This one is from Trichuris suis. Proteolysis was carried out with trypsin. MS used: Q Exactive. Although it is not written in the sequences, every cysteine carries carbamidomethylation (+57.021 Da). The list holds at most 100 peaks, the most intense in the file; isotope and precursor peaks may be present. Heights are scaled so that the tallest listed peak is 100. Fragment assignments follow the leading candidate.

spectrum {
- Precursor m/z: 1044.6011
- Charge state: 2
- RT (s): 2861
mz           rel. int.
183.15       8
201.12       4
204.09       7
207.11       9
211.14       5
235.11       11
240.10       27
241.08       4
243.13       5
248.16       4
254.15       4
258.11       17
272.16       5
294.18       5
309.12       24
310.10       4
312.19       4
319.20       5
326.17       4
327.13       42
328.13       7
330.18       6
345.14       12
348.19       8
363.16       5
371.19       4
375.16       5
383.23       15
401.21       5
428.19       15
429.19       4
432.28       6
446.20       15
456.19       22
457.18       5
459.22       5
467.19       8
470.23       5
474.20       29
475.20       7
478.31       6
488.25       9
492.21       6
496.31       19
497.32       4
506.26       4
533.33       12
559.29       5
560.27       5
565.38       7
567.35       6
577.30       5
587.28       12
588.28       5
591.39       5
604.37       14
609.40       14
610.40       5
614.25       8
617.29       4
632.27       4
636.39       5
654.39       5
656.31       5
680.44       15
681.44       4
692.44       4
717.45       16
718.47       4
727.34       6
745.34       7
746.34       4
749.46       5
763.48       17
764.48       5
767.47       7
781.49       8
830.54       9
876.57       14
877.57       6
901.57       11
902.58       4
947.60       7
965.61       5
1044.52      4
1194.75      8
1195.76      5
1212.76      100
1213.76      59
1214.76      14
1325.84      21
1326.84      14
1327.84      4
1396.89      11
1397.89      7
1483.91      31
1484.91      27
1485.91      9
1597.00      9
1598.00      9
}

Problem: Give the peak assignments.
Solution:
y2 +TK: 248.16
y3 +A: 319.20
y4 +L: 432.28
y5 +T: 533.33
y6 +A: 604.37
y7 +L: 717.45
y8 +I: 830.54
y9 +A: 901.57
y12 +PTI: 1212.76
y13 +L: 1325.84
y14 +A: 1396.89
y15 +S: 1483.91
y16 +I: 1597.00
b2 +EQ: 258.11
b3 +S: 345.14
b4 +F: 492.21
y12-18: 1194.75
b2-18: 240.10
b2-17: 241.08
b3-18: 327.13
b4-18: 474.20
b5-18: 587.28
LP-28 internal: 183.15
IS internal: 201.12
SF-28 internal: 207.11
LP internal: 211.14
SF internal: 235.11
ISA-18 internal: 254.15
ISA internal: 272.16
LPT-18 internal: 294.18
LPT internal: 312.19
SFI-18 internal: 330.18
SFI internal: 348.19
QSF internal: 363.16
ALPT internal: 383.23
PTIAI internal: 496.31
PTIAIL internal: 609.40
b3-18 iso1: 328.13
b4-18 iso1: 475.20
PTIAI internal iso1: 497.32
b5-18 iso1: 588.28
PTIAIL internal iso1: 610.40
y9 iso1: 902.58
y12-18 iso1: 1195.76
y12 iso1: 1213.76
y12 iso2: 1214.76
y13 iso1: 1326.84
y13 iso2: 1327.84
y14 iso1: 1397.89
y15 iso1: 1484.91
y15 iso2: 1485.91
y16 iso1: 1598.00

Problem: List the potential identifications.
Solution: {"EQSFISALPTIAILATLATK": "99%"}

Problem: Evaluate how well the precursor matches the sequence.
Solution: The calculated m/z is 1044.6012, so the error is -0.1 ppm.

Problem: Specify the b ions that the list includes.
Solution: b2, b3 and b4.